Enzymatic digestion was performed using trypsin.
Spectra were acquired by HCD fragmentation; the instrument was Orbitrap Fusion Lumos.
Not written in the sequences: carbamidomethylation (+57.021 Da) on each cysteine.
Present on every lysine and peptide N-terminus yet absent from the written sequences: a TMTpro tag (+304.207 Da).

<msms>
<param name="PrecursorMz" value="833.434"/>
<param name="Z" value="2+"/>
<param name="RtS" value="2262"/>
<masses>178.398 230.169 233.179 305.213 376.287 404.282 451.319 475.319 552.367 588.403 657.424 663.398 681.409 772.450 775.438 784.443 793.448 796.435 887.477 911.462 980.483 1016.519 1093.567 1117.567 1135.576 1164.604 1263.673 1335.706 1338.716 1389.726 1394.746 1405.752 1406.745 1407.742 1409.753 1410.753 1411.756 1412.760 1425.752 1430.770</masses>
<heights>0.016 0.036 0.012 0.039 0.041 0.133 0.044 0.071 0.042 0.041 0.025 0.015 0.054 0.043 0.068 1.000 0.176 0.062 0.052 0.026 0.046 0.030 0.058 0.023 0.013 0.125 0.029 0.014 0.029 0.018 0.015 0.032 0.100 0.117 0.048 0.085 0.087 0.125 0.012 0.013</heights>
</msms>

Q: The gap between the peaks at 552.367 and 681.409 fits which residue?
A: Peak-to-peak difference 129.042; matches glutamate (E), residue mass 129.043.

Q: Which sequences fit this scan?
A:
1. VALS(ph)DDETK - 99%

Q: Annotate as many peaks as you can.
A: 451.319 = y1, 552.367 = y2, 681.409 = y3, 796.435 = y4, 911.462 = y5, 404.282 = b1, 475.319 = b2, 588.403 = b3, 663.398 = y3-H2O, 980.483 = y6-H3PO4, 1093.567 = y7-H3PO4, 1164.604 = y8-H3PO4, 657.424 = b4-H3PO4, 772.450 = b5-H3PO4, 887.477 = b6-H3PO4, 1016.519 = b7-H3PO4, 1117.567 = b8-H3PO4, 376.287 = a1, 784.443 = precursor-H3PO4²⁺, 305.213 = cleaved tag

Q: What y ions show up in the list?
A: y1, y2, y3, y4 and y5.

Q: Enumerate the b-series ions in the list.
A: b1, b2 and b3.